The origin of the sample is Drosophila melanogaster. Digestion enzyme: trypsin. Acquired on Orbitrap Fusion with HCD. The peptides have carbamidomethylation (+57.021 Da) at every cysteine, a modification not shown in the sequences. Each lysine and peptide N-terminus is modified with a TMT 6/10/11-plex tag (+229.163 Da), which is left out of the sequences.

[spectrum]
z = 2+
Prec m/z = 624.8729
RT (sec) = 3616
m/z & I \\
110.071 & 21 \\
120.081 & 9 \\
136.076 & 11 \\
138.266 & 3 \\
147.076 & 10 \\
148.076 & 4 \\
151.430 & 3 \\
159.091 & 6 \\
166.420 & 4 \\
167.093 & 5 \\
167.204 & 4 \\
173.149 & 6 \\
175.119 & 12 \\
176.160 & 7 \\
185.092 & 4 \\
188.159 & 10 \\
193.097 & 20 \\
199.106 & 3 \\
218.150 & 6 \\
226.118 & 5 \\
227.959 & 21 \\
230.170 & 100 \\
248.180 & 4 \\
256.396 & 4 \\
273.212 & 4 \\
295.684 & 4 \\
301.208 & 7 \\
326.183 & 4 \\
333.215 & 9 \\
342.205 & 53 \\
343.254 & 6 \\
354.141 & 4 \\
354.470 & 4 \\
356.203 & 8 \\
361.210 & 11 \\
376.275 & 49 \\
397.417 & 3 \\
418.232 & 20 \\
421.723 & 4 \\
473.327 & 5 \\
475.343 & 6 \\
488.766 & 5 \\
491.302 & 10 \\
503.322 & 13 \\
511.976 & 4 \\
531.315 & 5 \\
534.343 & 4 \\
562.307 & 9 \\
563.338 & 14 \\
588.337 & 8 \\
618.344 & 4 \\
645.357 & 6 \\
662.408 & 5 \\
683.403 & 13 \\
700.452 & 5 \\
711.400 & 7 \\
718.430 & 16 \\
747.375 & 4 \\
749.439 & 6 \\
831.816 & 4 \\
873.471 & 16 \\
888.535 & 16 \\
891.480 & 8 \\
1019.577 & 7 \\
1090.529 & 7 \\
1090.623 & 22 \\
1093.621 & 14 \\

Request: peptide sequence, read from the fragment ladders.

The uncharged mass of the precursor at m/z 624.8729 (2+) is 1247.731 Da.

Starting from water plus a proton (19.018), the y series reads from the C-terminus:
y1 376.275: +357.257 = K(+229.16)
y2 491.302: +115.027 = D
y? 718.430: +227.128 = a gap consistent with A + R, or L/I + N, or Q + V
y? 888.535: +170.105 = a gap consistent with A + V, or G + L/I
The whole peptide (MH+) lies 360.20 above the last y ion, matching M with the terminal +229.16

The b ladder begins at 1.007 (a proton) and is read from the N-terminus:
b1 361.210: +360.203 = M with the terminal +229.16
b2 418.232: +57.022 = G
b3 531.315: +113.083 = L/I
b4 588.337: +57.022 = G
b5 645.357: +57.020 = G
b7 873.471: +228.114 = a gap consistent with D + L/I, or E + V
MH+ less water exceeds the last b ion by 357.26, corresponding to K(+229.16)

Given the precursor mass, the b ion at 645.357 and the y ion at 491.302 break bonds that are 113.09 apart: L/I

Peptide matched to the spectrum: MGIGGLDK, computed mass 1247.731 Da. These steps cannot tell L from I.

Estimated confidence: high, 99%
Fragment assignments:
- cleaved tag, 230.17
- a1, 333.22
- b1, 361.21
- y1, 376.28
- b2, 418.23
- y2, 491.30
- a3, 503.32
- b3, 531.32
- b4, 588.34
- b5, 645.36
- y5, 718.43
- b7, 873.47
- y7, 888.54